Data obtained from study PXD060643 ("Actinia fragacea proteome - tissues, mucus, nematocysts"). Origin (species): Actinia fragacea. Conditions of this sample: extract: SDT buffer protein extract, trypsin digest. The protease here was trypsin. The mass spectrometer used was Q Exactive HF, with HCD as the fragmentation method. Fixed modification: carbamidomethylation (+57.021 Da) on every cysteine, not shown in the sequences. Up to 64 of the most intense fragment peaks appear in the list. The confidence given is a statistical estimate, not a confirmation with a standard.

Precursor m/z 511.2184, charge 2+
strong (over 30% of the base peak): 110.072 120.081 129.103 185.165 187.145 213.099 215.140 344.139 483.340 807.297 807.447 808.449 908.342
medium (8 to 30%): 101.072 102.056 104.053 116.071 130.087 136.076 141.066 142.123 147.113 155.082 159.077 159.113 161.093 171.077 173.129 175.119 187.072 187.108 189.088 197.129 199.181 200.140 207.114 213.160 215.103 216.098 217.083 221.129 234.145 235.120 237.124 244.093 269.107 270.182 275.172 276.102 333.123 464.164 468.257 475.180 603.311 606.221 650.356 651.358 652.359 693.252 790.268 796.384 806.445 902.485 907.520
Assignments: 213.099 y(2)+; 344.139 y(3)+; 475.180 y(4)+; 606.221 y(5)+; 693.252 y(6)+; 807.297 y(7)+; 908.342 y(8)+; 215.140 b(2)+; 790.268 y(7)-NH3+; 197.129 b(2)-H2O+; 187.145 a(2)+; 333.123 internal-NSM; 464.164 internal-NSMM; 104.053 imm. M; 110.072 imm. H
Ranking:
#1 ITNSMMMHG, 0.99
Mods: none
Elemental formula: C40H68N12O13S3
Calculated monoisotopic mass: 1020.4191 Da
Mass error: +3.1 ppm
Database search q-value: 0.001
Protein: 40S ribosomal protein S5 (LOC116308666, A0A6P8J4M8)
Location: 97-105
Order taken from the database: H8-G9